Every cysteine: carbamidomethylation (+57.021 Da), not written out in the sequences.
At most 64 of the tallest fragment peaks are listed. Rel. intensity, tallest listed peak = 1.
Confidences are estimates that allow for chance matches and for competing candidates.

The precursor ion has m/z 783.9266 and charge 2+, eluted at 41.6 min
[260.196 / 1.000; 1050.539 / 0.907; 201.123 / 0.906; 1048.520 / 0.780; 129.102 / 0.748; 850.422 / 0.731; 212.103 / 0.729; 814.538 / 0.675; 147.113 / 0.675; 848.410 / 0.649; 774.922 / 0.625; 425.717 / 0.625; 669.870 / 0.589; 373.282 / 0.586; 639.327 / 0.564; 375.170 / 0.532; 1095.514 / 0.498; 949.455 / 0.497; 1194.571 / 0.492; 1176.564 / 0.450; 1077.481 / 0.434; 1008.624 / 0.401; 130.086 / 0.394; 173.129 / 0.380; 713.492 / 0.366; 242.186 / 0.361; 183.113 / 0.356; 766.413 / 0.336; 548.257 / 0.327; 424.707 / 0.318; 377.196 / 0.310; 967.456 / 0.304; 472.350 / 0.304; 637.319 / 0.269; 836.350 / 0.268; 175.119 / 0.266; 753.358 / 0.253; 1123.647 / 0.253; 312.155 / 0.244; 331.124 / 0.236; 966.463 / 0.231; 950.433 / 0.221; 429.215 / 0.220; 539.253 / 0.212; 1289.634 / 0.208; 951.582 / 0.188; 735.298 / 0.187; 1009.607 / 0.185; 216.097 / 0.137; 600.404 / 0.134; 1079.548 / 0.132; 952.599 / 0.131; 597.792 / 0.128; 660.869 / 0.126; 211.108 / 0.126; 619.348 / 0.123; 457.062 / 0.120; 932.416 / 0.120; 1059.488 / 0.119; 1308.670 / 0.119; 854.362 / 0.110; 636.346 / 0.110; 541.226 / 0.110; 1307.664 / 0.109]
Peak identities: y1 at 147.113, y2 at 260.196, y3 at 373.282, y4 at 472.350, y5 at 600.404, y6 at 713.492, y7 at 814.538, y9 at 1008.624, y10 at 1123.647, y11^2 at 619.348, y12^2 at 669.870, b8 at 854.362, b9 at 967.456, b10 at 1095.514, b10^2 at 548.257, b11 at 1194.571, b11^2 at 597.792, b12 at 1307.664, y1-H2O at 129.102, y1-NH3 at 130.086, y2-H2O at 242.186, y12-H2O^2 at 660.869, b2-H2O at 211.108, b3-H2O at 312.155, b5-H2O at 541.226, b7-H2O at 735.298, b8-H2O at 836.350, b9-NH3 at 950.433, b10-H2O^2 at 539.253, b11-H2O at 1176.564, b12-H2O at 1289.634, a2 at 201.123, p-H2O^2 at 774.922, internal-TN at 216.097, internal-TND at 331.124, b12+i at 1308.670
Peptide call: EVTNDGHTIQVILK
Certainty: high, 99%
Modified residues: none
Molecular formula: C68H115N19O23
Precursor mass error: -1.7 ppm
Protein: Carbonic anhydrase-related protein (CA8, P35219)
Species: Homo sapiens
Residues whose order the peaks leave open: E1-V2, G6-H7

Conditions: Organism(s): Homo sapiens. Precursors were fragmented using HCD.